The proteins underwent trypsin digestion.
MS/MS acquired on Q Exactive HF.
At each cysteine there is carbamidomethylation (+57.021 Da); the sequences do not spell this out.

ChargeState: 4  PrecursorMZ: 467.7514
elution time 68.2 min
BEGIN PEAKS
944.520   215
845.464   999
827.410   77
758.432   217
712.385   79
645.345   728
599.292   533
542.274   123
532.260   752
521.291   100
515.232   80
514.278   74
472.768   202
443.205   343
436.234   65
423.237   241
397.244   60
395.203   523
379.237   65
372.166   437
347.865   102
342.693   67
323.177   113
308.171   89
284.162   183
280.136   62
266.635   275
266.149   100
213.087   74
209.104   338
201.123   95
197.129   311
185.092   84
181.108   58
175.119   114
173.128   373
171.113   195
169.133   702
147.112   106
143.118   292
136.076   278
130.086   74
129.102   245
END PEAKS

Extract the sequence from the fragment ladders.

Converting the precursor at m/z 467.7514 (4+) to neutral mass gives 1866.976 Da.

Here is the y series, read from the C-terminus and starting from water plus a proton (19.018):
y1 175.119: +156.101 = R
y3 395.203: +220.084 = possibly G + Y (order not shown)
y4 532.260: +137.057 = H
y5 645.345: +113.085 = L/I
y6 758.432: +113.087 = L/I
y7 845.464: +87.032 = S
y8 944.520: +99.056 = V
From: last y ion; to: whole peptide (MH+); difference: 923.46 = an unresolved gap

b ions: N-terminus first, starting mass one proton (1.007):
b 372.166: +371.159 = an unresolved gap
b 443.205: +71.039 = A
b 542.274: +99.069 = V
b 599.292: +57.018 = G
b 712.385: +113.093 = L/I
b 827.410: +115.025 = D

Given the precursor mass, the b ion at 827.410 and the y ion at 944.520 break bonds that are 97.06 apart: P

Result: <371.159>AVGLDPVSLLH<220.084>R, incomplete where a mass is shown. L stands for leucine or isoleucine, which have the same mass.

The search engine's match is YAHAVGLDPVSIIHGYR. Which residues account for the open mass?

371.159 = YAH (calculated 371.159)
220.084 = GY (calculated 220.085)
Calculated mass 1866.974 Da; observed 1866.976 Da.

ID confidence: confident, 99%
Annotated peaks: y_1 175.12; y_3 395.20; y_4 532.26; y_4++ 266.64; y_5 645.35; y_5++ 323.18; y_6 758.43; y_7 845.46; y_7++ 423.24; y_8 944.52; y_8++ 472.77; y_9++ 521.29; y_9+++ 347.87; b_3 372.17; b_4 443.21; b_5 542.27; b_6 599.29; b_7 712.39; b_8 827.41; y_4-NH3 515.23; a_5 514.28; internal-AV-CO 143.12; internal-PV-CO 169.13; internal-AV 171.11; internal-SI-CO 173.13; internal-AH-CO 181.11; internal-DP-CO 185.09; internal-PV 197.13; internal-SI 201.12; internal-AH 209.10; internal-DP 213.09; internal-PVS-H2O 266.15; internal-PVS 284.16; internal-HAV 308.17; internal-PVSI 397.24; imm Y 136.08